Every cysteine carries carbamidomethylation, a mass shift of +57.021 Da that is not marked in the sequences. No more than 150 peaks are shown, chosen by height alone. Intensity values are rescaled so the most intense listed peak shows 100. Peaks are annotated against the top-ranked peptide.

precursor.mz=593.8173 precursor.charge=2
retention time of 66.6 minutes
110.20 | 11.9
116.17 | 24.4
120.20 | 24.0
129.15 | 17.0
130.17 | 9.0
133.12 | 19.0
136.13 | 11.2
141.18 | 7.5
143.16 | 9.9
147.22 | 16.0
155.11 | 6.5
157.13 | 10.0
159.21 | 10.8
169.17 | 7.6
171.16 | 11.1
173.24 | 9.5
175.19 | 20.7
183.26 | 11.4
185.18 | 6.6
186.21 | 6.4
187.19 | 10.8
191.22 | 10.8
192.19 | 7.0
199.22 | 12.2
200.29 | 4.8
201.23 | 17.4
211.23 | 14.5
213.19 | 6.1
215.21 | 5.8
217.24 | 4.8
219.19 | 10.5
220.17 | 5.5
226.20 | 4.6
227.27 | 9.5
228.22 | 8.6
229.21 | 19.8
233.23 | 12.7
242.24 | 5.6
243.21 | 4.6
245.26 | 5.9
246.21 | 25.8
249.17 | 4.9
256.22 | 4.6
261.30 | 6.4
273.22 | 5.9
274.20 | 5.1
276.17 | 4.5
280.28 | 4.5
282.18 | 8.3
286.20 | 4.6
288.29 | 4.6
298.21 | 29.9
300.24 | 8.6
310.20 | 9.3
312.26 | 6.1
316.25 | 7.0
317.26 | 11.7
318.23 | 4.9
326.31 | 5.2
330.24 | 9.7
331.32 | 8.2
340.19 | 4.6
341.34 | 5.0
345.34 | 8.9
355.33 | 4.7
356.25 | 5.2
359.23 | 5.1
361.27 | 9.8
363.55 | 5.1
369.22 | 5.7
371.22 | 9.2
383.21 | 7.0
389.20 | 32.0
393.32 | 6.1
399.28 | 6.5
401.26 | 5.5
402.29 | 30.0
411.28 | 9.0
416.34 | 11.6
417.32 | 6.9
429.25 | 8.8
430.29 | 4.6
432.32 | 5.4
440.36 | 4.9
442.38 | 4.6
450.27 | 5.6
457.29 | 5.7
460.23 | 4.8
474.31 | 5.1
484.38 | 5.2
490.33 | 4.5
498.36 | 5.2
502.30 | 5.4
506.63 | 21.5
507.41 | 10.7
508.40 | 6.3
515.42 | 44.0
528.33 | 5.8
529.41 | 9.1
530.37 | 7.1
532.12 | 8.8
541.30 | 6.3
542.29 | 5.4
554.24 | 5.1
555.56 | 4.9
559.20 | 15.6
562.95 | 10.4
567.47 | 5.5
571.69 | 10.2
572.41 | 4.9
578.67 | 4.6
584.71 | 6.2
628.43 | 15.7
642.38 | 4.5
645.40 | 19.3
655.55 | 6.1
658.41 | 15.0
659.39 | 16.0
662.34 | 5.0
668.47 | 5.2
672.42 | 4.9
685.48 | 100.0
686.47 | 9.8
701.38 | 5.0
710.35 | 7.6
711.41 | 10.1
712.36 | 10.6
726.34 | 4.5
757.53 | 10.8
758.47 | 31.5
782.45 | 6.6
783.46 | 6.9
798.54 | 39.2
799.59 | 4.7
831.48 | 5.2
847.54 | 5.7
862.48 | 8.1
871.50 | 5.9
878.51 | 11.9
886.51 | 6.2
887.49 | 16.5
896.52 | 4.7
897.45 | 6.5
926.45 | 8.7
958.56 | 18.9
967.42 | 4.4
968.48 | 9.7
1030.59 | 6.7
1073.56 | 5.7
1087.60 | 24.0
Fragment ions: y1-18 at 157.13, y1 at 175.19, a2 at 201.23, b2 or y2-17 at 229.21, y2 at 246.21, y3 at 345.34, b3-18 at 371.22, b3 at 389.20, y4 at 402.29, a4 at 474.31, y5-17 at 498.36, b4 at 502.30, y5 at 515.42, b5-18 at 541.30, b5 at 559.20, y6 at 628.43, y7-17 at 668.47, b6 at 672.42, y7 at 685.48, y7 M+1 at 686.47, y8 at 798.54, y8 M+1 at 799.59, y9 at 958.56, y10 at 1073.56
Best candidate: (+42.01)-ADCLGIIGVAR
Assignment confidence: 85%
Modifications: acetylation on the N-terminus | Molecular formula: C50H87N15O16S | Error: +2.1 ppm | Share of listed intensity explained: 30% | Bond coverage: 10 of 10 | Measured neutral mass: 1185.620 Da | Residues the ladder does not order: none

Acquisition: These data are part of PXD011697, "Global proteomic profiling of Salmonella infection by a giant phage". The biological source of the sample is Salmonella phage SPN3US. The sample: material: cells; medium: M9CA medium with glucose. Digest: trypsin. The instrument in this experiment was Orbitrap Fusion Lumos. MS2 resolution: low (0.5 m/z tolerance).